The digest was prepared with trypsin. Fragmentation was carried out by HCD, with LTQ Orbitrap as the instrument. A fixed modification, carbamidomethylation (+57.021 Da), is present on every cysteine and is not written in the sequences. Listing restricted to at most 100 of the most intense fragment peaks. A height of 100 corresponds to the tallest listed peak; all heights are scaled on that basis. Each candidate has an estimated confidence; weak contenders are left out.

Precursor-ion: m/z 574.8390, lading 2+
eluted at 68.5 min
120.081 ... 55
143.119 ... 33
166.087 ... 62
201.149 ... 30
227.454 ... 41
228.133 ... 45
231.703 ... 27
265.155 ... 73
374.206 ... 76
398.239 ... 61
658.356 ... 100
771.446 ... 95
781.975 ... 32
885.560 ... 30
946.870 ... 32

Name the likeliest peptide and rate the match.
QVGIPYIIVF, probability 99%

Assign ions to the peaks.
658.356 b6, 771.446 b7, 374.206 internal IPY, 265.155 y2, 166.087 y1, 398.239 b4, 120.081 imm F, 228.133 b2

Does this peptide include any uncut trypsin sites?
Zero missed sites.

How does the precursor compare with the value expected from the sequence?
The computed m/z is 574.8393; the error is therefore -0.6 ppm.

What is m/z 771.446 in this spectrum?
m/z 771.446 represents b7, namely the first 7 residues (QVGIPYI), charge 1+.

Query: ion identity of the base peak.
m/z 658.356 corresponds to b6, i.e. the first 6 residues (QVGIPY), charge 1+.